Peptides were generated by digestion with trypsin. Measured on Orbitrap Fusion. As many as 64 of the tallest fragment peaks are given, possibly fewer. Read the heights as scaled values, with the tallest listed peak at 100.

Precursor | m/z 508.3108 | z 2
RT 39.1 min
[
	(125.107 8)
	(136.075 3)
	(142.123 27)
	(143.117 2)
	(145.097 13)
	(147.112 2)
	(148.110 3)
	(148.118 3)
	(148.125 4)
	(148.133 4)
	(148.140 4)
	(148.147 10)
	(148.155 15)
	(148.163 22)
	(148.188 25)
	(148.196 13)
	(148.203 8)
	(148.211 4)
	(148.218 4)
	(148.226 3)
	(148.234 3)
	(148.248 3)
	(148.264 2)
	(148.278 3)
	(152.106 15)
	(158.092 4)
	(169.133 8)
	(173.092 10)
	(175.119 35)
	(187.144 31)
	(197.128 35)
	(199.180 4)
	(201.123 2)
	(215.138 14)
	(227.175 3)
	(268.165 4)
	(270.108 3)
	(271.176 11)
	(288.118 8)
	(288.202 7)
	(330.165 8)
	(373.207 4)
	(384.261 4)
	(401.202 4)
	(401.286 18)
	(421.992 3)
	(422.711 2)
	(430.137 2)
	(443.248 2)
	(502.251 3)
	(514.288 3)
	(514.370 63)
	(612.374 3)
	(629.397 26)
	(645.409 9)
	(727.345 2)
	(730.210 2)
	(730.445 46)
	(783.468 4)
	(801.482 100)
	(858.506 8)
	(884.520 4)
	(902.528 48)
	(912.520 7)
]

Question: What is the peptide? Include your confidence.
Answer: LTATDLLLR
Chance of being right: 99%
Other possibilities: none

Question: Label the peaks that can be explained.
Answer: 145.097 int. TA-CO, 158.092 y1-NH3, 173.092 int. TA, 175.119 y1, 187.144 a2, 197.128 b2-H2O, 199.180 int. LL-CO, 215.138 b2, 227.175 int. LL, 268.165 b3-H2O, 270.108 int. ATD-H2O, 271.176 y2-NH3, 288.118 int. ATD, 288.202 y2, 330.165 int. TDL, 384.261 y3-NH3, 401.202 int. ATDL, 401.286 y3, 443.248 int. TDLL, 502.251 b5, 514.370 y4, 612.374 y5-NH3, 629.397 y5, 730.445 y6, 783.468 y7-H2O, 801.482 y7, 884.520 y8-H2O, 902.528 y8

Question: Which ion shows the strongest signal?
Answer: The ion observed at m/z 801.482 is y7. It represents the last 7 residues (ATDLLLR), charge 1+.